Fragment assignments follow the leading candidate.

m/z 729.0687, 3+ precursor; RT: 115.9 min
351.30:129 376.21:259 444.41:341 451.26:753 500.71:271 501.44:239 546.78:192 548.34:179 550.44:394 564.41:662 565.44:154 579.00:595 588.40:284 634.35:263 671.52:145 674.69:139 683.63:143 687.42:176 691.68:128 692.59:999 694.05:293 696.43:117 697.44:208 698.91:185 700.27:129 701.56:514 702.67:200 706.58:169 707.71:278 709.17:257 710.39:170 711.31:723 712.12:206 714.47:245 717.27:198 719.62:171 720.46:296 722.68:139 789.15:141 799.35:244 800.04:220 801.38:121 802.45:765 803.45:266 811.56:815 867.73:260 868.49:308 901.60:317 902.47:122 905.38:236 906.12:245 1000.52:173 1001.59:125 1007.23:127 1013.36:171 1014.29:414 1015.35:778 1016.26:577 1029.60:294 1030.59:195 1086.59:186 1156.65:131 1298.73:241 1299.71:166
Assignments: 451.26 -> y1 +K[TMTpro], 564.41 -> y2 +L, 701.56 -> y3 +H, 351.30 -> y3 2+, 444.41 -> y4 2+ +W, 550.44 -> y6 2+ +PD, 1156.65 -> y7 +G, 579.00 -> y7 2+, 692.59 -> y9 2+ +VQ, 799.35 -> y11 2+ +VD, 905.38 -> y13 2+ +PD, 376.21 -> b1 +[TMTpro]-A, 588.40 -> b3 +PD, 687.42 -> b4 +V, 802.45 -> b5 +D, 901.60 -> b6 +V, 1029.60 -> b7 +Q, 1086.59 -> b8 +G, 1298.73 -> b10 +PD, 811.56 -> b12 2+ +WH, 565.44 -> y2 13C, 702.67 -> y3 13C, 803.45 -> b5 13C, 902.47 -> b6 13C, 1030.59 -> b7 13C, 1299.71 -> b10 13C
What it could be:
- [TMTpro]-APDVDVQGPDWHLK[TMTpro]	secure, 99%
Modified residues: a TMTpro tag on the N-terminus and a TMTpro tag on K14; Elemental formula: C87[13C]14H155N21[15N]4O28; Mass error: +0.8 ppm; Share of listed intensity explained: 51%; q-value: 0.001

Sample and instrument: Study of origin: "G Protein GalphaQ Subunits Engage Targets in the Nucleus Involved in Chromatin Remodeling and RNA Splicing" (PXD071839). Species sampled: Homo sapiens. Sample conditions: strain: HEK293A; material: cells; extract: streptavidin pulldown of biotinylated proteins; multiplexed conditions: Galphaq(Q209L)-TurboID, Galphaq(wild type)-TurboID, TurboID-CaaX control. Proteins were digested with trypsin. Peptides were fragmented with CID and the spectra were recorded on Orbitrap Fusion. Fragments were measured at unit resolution, so match them within 0.5 m/z.